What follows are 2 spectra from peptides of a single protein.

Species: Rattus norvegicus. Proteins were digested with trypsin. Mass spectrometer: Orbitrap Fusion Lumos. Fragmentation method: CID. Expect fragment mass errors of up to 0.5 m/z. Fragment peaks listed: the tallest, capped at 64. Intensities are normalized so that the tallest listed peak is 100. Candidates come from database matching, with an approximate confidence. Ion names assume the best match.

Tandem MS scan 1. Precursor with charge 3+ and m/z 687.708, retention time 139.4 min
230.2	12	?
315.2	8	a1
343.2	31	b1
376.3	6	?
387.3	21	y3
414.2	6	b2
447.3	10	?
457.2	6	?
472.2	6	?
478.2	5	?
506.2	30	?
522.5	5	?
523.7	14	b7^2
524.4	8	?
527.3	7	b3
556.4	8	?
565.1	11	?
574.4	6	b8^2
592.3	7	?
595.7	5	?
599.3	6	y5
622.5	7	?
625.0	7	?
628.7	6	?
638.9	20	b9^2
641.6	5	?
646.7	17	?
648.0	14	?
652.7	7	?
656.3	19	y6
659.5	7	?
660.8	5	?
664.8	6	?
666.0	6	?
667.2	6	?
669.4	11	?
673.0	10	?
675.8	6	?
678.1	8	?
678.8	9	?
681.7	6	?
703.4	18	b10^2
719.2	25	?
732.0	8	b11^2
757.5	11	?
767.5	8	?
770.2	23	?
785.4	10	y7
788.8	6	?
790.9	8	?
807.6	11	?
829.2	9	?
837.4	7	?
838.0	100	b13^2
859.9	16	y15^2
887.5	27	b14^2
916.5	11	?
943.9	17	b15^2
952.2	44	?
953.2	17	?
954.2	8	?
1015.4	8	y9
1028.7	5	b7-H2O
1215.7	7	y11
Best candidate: (tmt)-LAIYRAETEEGPDVLR, probability 99%

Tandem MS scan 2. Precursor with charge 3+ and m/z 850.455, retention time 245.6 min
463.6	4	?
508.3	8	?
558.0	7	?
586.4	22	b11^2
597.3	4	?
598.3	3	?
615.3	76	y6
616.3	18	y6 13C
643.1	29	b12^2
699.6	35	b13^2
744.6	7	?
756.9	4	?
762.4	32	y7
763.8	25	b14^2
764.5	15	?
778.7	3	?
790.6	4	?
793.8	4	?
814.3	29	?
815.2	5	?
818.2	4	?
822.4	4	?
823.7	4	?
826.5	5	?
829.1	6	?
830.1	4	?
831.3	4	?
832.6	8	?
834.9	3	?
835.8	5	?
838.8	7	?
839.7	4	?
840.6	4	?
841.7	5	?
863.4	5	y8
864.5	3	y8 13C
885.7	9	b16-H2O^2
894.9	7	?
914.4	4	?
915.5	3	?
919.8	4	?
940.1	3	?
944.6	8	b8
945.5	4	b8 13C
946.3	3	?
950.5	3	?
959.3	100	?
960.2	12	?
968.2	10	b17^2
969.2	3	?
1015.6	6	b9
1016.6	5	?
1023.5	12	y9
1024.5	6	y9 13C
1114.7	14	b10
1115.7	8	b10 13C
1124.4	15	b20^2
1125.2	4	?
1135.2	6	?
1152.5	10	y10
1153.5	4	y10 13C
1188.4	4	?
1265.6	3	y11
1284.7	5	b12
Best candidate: (tmt)-SSGVALSIAVGLLEC(cam)TFPNTGAR, probability 99%

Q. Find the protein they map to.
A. Protein transport protein SEC23 (Sec23a, F7F6X6).

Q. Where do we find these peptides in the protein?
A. SSGVALSIAVGLLECTFPNTGAR (263-285), LAIYRAETEEGPDVLR (529-544).

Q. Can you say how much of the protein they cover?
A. Out of 765 residues, 39; that is 5%.